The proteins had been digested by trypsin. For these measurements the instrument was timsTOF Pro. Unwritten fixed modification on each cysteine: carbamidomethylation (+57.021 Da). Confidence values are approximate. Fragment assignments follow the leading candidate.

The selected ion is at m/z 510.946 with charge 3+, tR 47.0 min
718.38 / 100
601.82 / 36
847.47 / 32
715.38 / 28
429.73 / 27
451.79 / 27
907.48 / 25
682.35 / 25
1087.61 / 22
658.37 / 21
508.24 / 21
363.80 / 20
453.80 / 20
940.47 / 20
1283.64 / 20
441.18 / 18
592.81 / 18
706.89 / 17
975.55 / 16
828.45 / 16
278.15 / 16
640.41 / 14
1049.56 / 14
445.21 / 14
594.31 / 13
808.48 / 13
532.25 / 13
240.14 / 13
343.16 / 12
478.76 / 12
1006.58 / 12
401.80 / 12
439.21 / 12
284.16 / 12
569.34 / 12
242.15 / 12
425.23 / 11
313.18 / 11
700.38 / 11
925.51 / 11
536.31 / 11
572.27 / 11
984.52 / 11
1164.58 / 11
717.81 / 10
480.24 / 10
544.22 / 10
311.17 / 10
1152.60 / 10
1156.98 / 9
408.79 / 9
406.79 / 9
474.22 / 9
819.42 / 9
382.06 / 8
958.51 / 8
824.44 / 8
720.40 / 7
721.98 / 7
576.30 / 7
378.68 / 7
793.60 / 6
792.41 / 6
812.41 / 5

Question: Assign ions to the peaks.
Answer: 278.15 (y2 +MK); 508.24 (y4 +ET); 311.17 (y5^2 +L); 718.38 (y6 +P); 1087.61 (y9 +LQK); 601.82 (y10^2 +D); 658.37 (y11^2 +L); 715.38 (y12^2 +N); 1152.60 (b10); 700.38 (y6-H2O); 828.45 (y7-H2O); 478.76 (y8-H2O^2); 592.81 (y10-H2O^2); 706.89 (y12-NH3^2); 572.27 (internal PLETM)

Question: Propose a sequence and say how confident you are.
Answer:
* TNLDLQKPLETMK 0.99

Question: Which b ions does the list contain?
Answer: b10.

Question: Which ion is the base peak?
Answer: You are looking at y6 at m/z 718.38, which corresponds to the last 6 residues (PLETMK), charge 1+.